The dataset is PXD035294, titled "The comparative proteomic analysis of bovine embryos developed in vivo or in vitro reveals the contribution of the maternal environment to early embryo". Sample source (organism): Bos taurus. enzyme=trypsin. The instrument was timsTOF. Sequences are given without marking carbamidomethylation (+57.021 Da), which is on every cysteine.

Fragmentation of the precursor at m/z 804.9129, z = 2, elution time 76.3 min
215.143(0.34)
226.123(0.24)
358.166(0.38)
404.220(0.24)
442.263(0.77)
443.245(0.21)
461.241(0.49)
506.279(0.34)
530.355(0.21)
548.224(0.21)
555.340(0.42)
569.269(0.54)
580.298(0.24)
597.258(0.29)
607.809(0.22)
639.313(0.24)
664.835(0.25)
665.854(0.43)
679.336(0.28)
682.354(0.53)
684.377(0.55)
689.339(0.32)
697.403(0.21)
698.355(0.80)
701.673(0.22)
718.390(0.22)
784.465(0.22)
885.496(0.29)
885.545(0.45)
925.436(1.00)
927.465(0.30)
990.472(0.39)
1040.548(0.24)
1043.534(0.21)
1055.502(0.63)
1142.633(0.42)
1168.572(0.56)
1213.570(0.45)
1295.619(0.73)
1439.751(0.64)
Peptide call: TIVQLENELFQM(+15.99)K
Confidence: very high
PTMs: oxidation on M12
Chemical formula: C71H117N17O23S
Calculated mass: 1607.8229 Da
Precursor mass error: -7.2 ppm
Matched intensity: 36%
From protein: Pre-mRNA-splicing factor SPF27 (BCAS2, Q5E9D4)
Neutral mass: 1607.811 Da
Order taken from the database: T1-V3, N7-E8, F10-K13
Interpreted peaks: y4 at 569.27 | y5 +L at 682.35 | y7 +NE at 925.44 | y10 +QLE at 1295.62 | b4 at 442.26 | b5 +L at 555.34 | b6 +E at 684.38 | b8 +NE at 927.47 | b9 +L at 1040.55 | y10-H2O^2 at 639.31 | y11-NH3^2 at 689.34